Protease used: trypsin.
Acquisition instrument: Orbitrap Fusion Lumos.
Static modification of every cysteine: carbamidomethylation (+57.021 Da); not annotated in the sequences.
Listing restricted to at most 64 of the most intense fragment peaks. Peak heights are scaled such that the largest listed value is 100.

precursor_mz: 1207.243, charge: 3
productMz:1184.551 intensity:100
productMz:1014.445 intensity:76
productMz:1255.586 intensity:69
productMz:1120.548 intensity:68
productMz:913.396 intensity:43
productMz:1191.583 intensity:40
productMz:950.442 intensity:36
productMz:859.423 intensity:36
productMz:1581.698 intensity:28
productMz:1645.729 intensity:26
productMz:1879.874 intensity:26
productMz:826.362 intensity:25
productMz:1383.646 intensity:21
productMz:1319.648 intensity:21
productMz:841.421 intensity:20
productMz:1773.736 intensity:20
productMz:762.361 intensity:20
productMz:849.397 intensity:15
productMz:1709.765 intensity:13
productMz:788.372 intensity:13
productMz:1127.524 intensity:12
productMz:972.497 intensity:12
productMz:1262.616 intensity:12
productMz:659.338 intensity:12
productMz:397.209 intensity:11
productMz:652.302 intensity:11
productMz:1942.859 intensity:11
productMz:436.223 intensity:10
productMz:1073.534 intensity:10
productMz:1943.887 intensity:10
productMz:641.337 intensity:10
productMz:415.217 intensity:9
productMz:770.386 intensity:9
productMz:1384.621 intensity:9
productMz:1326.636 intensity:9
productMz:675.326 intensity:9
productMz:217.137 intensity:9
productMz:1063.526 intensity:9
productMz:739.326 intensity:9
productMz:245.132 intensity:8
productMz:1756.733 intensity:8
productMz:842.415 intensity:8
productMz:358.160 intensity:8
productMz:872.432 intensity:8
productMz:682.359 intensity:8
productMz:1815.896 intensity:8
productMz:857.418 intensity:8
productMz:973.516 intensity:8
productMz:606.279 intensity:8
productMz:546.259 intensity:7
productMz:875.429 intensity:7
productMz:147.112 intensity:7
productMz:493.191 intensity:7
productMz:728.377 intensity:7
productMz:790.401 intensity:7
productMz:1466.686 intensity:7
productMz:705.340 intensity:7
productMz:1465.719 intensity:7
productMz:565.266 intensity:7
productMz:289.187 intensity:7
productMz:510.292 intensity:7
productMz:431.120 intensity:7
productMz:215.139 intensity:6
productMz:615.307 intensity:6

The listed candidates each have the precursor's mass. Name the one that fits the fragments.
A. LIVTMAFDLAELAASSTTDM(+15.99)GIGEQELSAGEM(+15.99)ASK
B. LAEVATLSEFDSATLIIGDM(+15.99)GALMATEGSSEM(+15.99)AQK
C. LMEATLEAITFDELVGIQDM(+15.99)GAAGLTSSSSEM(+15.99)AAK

Which one? C, LMEATLEAITFDELVGIQDM(+15.99)GAAGLTSSSSEM(+15.99)AAK. b and y ions matched to peaks: 1 for A, 1 for B and 24 for C.

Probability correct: 99%
Peak assignments: 147.11 = y1; 215.14 = internal TL; 217.14 = a2; 245.13 = b2; 289.19 = y3; 358.16 = internal DEL; 415.22 = internal EATL; 436.22 = y4; 493.19 = internal TFDE; 546.26 = b5; 565.27 = y5; 641.34 = b6-H2O; 652.30 = y6; 659.34 = b6; 739.33 = y7; 762.36 = y8-CH4SO; 770.39 = b7-H2O; 788.37 = b7; 826.36 = y8; 841.42 = b8-H2O; 849.40 = y9-CH4SO; 859.42 = b8; 913.40 = y9; 950.44 = y10-CH4SO; 972.50 = b9; 1014.45 = y10; 1063.53 = y11-CH4SO; 1073.53 = b10; 1120.55 = y12-CH4SO; 1127.52 = y11; 1184.55 = y12; 1191.58 = y13-CH4SO; 1255.59 = y13; 1262.62 = y14-CH4SO; 1319.65 = y15-CH4SO; 1326.64 = y14; 1383.65 = y15; 1466.69 = y16-CH4SO; 1581.70 = y17-CH4SO; 1645.73 = y17; 1709.77 = y18-CH4SO; 1756.73 = y18-NH3; 1773.74 = y18; 1879.87 = y20-CH4SO; 1943.89 = y20